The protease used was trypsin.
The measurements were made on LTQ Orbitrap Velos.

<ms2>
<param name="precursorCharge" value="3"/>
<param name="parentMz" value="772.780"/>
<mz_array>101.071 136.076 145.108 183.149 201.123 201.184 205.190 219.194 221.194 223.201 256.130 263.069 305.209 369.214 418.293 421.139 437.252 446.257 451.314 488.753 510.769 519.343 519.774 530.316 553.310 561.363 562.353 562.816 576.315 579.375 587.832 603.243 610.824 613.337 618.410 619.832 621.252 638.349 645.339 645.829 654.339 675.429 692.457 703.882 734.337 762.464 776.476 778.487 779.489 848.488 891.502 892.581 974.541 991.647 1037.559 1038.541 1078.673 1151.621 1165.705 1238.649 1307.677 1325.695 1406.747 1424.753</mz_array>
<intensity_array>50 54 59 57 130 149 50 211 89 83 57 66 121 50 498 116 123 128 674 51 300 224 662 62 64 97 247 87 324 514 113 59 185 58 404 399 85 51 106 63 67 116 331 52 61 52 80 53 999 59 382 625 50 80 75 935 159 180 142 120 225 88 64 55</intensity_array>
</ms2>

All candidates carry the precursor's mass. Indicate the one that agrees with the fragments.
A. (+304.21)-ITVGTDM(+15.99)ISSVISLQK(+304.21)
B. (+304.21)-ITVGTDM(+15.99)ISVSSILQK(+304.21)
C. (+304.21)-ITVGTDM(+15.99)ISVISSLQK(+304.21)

Candidate A: (+304.21)-ITVGTDM(+15.99)ISSVISLQK(+304.21). b and y ions with a match: 19 for A, 16 for B and 15 for C.

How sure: secure, 99%
Ion assignments: 101.07 (Imm-Q), 201.12 (internal TV), 263.07 (internal DM(+15.99)), 305.21 (whole tag), 418.29 (b1), 421.14 (internal GTDM(+15.99)), 451.31 (y1), 519.34 (b2), 561.36 (y2-H2O), 562.35 (y2-NH3), 579.38 (y2), 618.41 (b3), 675.43 (b4), 692.46 (y3), 762.46 (y4-NH3), 776.48 (b5), 779.49 (y4), 891.50 (b6), 892.58 (y5), 974.54 (b7-CH4SO), 991.65 (y6), 1038.54 (b7), 1078.67 (y7), 1151.62 (b8), 1165.71 (y8), 1238.65 (b9), 1307.68 (b10-H2O), 1325.70 (b10), 1406.75 (b11-H2O), 1424.75 (b11)